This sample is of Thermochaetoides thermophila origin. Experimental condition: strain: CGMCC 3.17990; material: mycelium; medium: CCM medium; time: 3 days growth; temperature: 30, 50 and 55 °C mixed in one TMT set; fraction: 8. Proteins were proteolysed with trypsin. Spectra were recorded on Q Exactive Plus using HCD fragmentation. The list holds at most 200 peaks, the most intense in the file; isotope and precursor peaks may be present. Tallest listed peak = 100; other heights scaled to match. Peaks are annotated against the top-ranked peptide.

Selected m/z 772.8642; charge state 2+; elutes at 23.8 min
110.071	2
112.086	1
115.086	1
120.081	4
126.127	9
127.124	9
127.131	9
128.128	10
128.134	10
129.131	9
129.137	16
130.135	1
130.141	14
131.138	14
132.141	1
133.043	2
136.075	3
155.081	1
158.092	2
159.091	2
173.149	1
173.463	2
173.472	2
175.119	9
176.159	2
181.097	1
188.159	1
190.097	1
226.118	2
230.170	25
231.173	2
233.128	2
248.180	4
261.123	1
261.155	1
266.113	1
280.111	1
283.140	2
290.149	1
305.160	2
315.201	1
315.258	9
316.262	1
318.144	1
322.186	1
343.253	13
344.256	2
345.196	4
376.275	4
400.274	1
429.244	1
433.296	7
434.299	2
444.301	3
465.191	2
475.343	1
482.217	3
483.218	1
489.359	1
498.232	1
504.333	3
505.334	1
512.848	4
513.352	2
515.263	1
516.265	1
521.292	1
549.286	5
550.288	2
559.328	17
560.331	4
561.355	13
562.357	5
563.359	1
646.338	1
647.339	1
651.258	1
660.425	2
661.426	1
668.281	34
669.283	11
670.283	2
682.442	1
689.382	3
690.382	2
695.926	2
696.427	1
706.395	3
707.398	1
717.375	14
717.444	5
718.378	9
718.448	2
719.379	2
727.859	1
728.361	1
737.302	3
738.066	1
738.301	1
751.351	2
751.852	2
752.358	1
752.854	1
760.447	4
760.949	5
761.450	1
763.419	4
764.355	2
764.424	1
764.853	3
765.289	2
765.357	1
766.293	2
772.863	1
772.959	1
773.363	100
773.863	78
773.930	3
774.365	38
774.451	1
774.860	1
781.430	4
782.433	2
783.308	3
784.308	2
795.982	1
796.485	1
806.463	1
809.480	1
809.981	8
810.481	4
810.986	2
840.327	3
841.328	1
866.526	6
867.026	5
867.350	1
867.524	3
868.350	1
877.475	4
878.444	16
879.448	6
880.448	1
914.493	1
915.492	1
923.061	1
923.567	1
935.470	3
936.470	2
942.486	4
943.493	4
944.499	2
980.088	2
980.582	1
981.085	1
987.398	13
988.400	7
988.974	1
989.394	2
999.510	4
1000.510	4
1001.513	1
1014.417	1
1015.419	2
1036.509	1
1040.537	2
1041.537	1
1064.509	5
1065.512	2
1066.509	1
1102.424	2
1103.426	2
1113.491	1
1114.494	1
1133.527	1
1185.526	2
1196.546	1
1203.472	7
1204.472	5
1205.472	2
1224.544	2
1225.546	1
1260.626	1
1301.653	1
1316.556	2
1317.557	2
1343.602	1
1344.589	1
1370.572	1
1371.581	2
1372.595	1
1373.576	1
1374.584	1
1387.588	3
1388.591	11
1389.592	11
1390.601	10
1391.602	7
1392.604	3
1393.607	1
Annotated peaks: 175.119 -> y1 +R, 322.186 -> y2 +F, 482.217 -> y3 +C[Carbamidomethyl], 668.281 -> y5 +GE, 343.253 -> b1 +[TMT6plex]-I, 444.301 -> b2 +T, 559.328 -> b3 +D, 706.395 -> b4 +F, 763.419 -> b5 +G, 158.092 -> y1-NH3, 305.160 -> y2-NH3, 465.191 -> y3-NH3, 651.258 -> y5-NH3, 765.289 -> y6-NH3, 315.258 -> a1, 764.355 -> precursor-NH3 2+, 112.086 -> imm. R-NH3, 120.081 -> imm. F, 133.043 -> imm. C(cam), 230.170 -> whole tag, 126.127 -> reporter, 127.124 -> reporter, 127.131 -> reporter, 128.128 -> reporter, 128.134 -> reporter, 129.131 -> reporter, 129.137 -> reporter, 130.135 -> reporter, 130.141 -> reporter, 131.138 -> reporter, 132.141 -> reporter 13C, 231.173 -> whole tag 13C, 316.262 -> a1 13C, 344.256 -> b1 13C, 483.218 -> y3 13C, 560.331 -> b3 13C, 669.283 -> y5 13C, 670.283 -> y5 13C2, 707.398 -> b4 13C, 764.424 -> b5 13C, 764.853 -> precursor-NH3 2+ 13C, 765.357 -> precursor-NH3 2+ 13C2
Candidates, best first:
#1 [TMT6plex]-ITDFGNGEC[Carbamidomethyl]FR | high
Error: -9.9 ppm
Intensity explained: 30%
Backbone bonds with an ion: 9 of 10
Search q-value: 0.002
Protein match: non-specific serine/threonine protein kinase (CTHT_0023200, G0S4Q9)
Location: 333-343
Organism: Chaetomium thermophilum
Observed mass: 1543.714 Da
Residues whose order the peaks leave open: G7-E8